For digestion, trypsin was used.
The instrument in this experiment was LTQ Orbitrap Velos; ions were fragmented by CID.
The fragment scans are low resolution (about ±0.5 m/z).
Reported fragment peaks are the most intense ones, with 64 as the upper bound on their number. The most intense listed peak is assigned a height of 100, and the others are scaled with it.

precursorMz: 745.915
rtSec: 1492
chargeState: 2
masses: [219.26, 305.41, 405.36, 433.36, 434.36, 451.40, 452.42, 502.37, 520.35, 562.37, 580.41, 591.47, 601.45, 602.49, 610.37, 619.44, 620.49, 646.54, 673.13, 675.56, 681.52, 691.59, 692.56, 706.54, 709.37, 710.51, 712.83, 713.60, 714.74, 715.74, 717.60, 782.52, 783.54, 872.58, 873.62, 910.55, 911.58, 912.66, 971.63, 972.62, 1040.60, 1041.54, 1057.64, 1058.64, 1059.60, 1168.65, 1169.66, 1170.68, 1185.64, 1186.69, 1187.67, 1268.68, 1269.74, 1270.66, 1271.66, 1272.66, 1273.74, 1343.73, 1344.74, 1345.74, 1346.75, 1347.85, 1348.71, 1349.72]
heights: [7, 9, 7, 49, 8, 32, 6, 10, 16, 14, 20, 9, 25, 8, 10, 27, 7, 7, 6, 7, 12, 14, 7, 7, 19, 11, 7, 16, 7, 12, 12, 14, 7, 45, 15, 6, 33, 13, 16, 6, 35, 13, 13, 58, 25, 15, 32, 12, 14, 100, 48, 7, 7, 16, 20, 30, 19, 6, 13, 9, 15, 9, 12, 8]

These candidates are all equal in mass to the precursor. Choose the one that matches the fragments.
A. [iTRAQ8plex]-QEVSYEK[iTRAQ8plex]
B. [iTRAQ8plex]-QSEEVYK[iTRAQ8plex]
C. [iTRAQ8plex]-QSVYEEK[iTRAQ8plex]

The answer is [iTRAQ8plex]-QSVYEEK[iTRAQ8plex], option C.

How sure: confident, 99%
Marked peaks: 405.36 -> a1; 433.36 -> b1; 451.40 -> y1; 452.42 -> y1 isotope; 502.37 -> b2-H2O; 520.35 -> b2; 562.37 -> y2-H2O; 580.41 -> y2; 591.47 -> a3; 601.45 -> b3-H2O; 619.44 -> b3; 620.49 -> b3 isotope; 709.37 -> y3; 710.51 -> y3 isotope; 782.52 -> b4; 783.54 -> b4 isotope; 872.58 -> y4; 873.62 -> y4 isotope; 911.58 -> b5; 912.66 -> b5 isotope; 971.63 -> y5; 972.62 -> y5 isotope; 1040.60 -> b6; 1041.54 -> b6 isotope; 1058.64 -> y6; 1059.60 -> y6 isotope